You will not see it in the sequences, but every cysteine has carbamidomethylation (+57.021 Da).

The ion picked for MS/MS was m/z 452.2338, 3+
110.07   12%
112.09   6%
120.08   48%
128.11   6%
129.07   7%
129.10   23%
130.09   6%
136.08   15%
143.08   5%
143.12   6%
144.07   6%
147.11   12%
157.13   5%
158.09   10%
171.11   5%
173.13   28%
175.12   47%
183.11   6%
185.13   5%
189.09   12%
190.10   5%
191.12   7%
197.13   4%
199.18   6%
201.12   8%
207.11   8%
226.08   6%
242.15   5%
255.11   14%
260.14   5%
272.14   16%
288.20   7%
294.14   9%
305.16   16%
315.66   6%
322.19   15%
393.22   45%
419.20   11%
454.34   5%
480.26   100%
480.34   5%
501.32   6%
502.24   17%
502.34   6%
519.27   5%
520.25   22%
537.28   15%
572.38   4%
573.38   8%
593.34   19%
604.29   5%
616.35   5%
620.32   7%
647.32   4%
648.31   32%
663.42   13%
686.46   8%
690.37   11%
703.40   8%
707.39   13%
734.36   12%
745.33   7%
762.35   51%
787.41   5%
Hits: {"DRFTQNLSAFR": "99%"}
Calculated monoisotopic mass: 1353.6789 Da
Bonds covered: 9 of 10
Source protein: Exportin-7 (XPO7, Q9UIA9)
Residues the ladder does not order: D1-R2
Peak labels: imm R-NH3 = 112.09; imm F = 120.08; y1-NH3 = 158.09; int. LS-CO = 173.13; y1 = 175.12; int. LS-H2O = 183.11; int. LS = 201.12; b2-NH3 = 255.11; b2 = 272.14; y2-NH3 = 305.16; b5-H2O^2 = 315.66; y2 = 322.19; y3 = 393.22; b3 = 419.20; y4 = 480.26; b4-H2O = 502.24; b4 = 520.25; y5 = 593.34; a5 = 620.32; b5 = 648.31; y6 = 707.39; a6 = 734.36; b6-NH3 = 745.33; b6 = 762.35

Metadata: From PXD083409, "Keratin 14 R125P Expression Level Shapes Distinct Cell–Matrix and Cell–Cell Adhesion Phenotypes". This one is from Homo sapiens. The sample: material: integrin adhesion complexes from keratinocytes; time: 72 h culture; extract: DTBP-crosslinked integrin adhesion complex isolation, in-gel trypsin digestion. The protease here was trypsin. The instrument used was Q Exactive HF.